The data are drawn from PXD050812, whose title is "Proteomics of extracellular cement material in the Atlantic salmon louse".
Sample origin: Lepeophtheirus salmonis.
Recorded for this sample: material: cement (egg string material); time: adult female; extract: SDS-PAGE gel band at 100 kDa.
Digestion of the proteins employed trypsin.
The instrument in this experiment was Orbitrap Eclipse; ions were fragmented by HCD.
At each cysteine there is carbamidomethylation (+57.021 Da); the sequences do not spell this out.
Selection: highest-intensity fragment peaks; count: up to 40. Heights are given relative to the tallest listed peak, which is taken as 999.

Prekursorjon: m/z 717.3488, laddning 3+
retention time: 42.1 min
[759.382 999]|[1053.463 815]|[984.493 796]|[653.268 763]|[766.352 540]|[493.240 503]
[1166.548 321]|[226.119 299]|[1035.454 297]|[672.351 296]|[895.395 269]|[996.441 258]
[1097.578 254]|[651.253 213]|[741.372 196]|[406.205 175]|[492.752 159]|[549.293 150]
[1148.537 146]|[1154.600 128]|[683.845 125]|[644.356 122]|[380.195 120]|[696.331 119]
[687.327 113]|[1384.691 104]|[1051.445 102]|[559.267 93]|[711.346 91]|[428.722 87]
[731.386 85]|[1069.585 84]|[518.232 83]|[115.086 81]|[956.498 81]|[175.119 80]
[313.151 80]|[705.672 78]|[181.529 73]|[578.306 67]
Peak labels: 175.12 is y1, 226.12 is internal-PQ, 313.15 is internal-SPQ, 380.20 is b6^2+, 406.21 is y4, 428.72 is b7^2+, 492.75 is b8^2+, 493.24 is y5, 518.23 is y10-H2O^2+, 549.29 is b9^2+, 559.27 is b4, 644.36 is a5, 653.27 is y6, 672.35 is b5, 683.85 is b12-H2O^2+, 687.33 is y13-H2O^2+, 696.33 is y13^2+, 711.35 is parent-H2O^3+, 731.39 is a6, 741.37 is b6-H2O, 759.38 is b6, 766.35 is y7, 895.40 is y8, 956.50 is a8, 984.49 is b8, 996.44 is y9, 1035.45 is y10-H2O, 1053.46 is y10, 1069.59 is a9, 1097.58 is b9, 1148.54 is y11-H2O, 1154.60 is b10, 1166.55 is y11, 1384.69 is b12
Leading candidate: IRECISPQLGTELCSGSSR [99%]
PTMs: only the fixed ones
Calculated mass: 2149.0256 Da
Precursor error: -0.5 ppm
Cleavages seen: 13 of 18
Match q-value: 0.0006
Observed mass: 2149.025 Da
Order taken from the database: I1-C4, G16-S18